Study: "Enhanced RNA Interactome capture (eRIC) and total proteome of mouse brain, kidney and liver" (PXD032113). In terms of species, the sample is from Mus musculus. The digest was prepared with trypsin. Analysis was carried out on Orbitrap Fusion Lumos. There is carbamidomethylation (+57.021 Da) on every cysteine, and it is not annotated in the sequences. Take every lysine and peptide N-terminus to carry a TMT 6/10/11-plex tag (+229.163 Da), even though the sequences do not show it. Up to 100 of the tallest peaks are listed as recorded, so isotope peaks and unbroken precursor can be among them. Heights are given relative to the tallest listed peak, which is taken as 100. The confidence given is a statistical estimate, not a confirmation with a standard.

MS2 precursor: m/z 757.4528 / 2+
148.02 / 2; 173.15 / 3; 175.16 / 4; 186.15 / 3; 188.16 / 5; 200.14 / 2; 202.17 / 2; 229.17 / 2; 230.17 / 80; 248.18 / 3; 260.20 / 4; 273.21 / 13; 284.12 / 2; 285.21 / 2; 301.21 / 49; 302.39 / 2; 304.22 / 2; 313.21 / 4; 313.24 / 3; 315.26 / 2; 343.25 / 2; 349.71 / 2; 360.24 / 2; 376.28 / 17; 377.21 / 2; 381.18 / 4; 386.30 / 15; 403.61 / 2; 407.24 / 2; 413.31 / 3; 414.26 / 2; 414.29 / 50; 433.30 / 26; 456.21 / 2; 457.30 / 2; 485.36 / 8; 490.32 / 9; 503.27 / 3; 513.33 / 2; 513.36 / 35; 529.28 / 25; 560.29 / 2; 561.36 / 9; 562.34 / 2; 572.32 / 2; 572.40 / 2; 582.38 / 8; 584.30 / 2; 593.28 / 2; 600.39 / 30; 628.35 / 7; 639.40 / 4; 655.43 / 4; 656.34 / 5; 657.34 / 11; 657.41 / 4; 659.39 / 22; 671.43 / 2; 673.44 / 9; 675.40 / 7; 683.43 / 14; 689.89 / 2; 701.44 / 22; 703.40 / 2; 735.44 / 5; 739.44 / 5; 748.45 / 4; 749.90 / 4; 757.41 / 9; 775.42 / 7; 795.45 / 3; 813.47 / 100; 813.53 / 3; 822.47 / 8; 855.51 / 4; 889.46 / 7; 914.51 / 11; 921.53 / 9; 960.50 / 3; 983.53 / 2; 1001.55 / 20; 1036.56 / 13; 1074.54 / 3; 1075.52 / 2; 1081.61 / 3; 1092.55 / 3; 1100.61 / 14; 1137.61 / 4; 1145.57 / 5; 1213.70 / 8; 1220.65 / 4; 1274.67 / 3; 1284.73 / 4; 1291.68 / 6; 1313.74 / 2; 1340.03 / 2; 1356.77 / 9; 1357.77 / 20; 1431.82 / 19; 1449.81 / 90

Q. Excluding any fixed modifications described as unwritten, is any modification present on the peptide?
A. No, there is none to report.

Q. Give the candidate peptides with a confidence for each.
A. {"AIVSTPGPEGK": 0.99}

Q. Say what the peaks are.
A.
230.17,tag ion
273.21,a1
284.12,internal-GPE
301.21,b1
349.71,y5-H2O^2
376.28,y1
381.18,internal-PGPE
386.30,a2
407.24,y6^2
414.29,b2
433.30,y2
485.36,a3
513.36,b3
562.34,y3
572.40,a4
582.38,b4-H2O
600.39,b4
659.39,y4
673.44,a5
683.43,b5-H2O
701.44,b5
748.45,precursor-H2O^2
795.45,y6-H2O
813.47,y6
855.51,b7
914.51,y7
983.53,y8-H2O
1001.55,y8
1081.61,b9
1100.61,y9
1213.70,y10

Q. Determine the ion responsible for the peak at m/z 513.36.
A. The ion observed at m/z 513.36 is b3. It represents the first 3 residues (AIV), charge 1+.

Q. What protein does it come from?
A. Collagen alpha-1(XVIII) chain (Col18a1, P39061), residues 1157 to 1167.